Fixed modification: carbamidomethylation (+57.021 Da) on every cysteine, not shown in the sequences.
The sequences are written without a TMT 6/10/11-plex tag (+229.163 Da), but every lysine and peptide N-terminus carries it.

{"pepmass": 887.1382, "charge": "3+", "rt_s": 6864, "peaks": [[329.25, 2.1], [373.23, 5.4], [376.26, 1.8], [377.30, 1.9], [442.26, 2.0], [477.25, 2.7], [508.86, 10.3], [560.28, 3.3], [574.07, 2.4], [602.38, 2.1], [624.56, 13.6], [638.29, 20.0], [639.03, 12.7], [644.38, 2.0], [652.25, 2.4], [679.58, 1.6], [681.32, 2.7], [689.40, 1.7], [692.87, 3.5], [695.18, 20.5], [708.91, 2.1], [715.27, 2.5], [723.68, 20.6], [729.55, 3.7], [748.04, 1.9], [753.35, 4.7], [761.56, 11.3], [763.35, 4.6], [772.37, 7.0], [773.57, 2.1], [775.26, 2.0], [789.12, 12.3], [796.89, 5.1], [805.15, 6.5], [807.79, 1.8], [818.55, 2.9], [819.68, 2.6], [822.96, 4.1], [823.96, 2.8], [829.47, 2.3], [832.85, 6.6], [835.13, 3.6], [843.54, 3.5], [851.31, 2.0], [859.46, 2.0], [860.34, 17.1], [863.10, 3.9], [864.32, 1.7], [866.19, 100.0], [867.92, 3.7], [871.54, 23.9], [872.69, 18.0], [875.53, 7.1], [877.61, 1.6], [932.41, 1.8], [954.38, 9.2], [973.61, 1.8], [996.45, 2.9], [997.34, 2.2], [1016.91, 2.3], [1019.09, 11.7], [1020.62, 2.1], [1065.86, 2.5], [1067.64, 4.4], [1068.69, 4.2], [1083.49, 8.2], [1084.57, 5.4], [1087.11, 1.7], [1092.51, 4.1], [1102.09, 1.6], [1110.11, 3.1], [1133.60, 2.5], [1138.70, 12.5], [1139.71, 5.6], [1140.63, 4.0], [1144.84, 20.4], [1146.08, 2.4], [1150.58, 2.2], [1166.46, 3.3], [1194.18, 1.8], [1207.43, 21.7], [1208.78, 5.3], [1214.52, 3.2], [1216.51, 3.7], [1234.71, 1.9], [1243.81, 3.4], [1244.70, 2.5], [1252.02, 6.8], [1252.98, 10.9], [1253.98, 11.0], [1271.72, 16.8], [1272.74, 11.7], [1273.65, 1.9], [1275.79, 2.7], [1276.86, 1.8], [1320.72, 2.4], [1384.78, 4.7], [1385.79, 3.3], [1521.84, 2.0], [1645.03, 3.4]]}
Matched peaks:
y2: 477.25
y3: 624.56
y4: 753.35
y6: 996.45
y7: 1083.49
y8: 1214.52
y9: 1271.72
y10: 1384.78
y10++: 692.87
y11++: 761.56
y12++: 796.89
b1: 329.25
b3: 602.38
b5: 772.37
b6: 871.54
b8: 1067.64
b9: 1138.70
b10: 1275.79
b10++: 638.29
b11++: 695.18
b12++: 723.68
b13++: 789.12
b16++: 954.38
y6 iso1: 997.34
y7 iso1: 1084.57
b9 iso1: 1139.71
y9 iso1: 1272.74
b10 iso1: 1276.86
y10 iso1: 1385.79
Peptide call: VLCLGVPVAHLGMSNEEM(+15.99)TK (99%)
Mods: oxidation on M18 | Mass error: -0.8 ppm | Matched intensity: 37% | Bonds covered: 14 of 19 | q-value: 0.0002 | Species: Paratrimastix pyriformis | Residues whose order the peaks leave open: L2-C3, L4-G5, P7-V8, N15-E16, T19-K20

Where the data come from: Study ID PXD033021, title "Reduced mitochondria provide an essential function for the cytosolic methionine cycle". The sample was taken from Paratrimastix pyriformis. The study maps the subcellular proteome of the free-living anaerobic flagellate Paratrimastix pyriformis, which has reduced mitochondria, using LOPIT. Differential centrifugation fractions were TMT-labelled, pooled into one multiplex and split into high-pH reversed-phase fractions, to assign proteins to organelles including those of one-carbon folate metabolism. The sample: material: cells; tmt channels: differential centrifugation subcellular fractions (LOPIT). For digestion, trypsin was used. Peptides were fragmented with CID and the spectra were recorded on Orbitrap Fusion. Expect fragment mass errors of up to 0.5 m/z.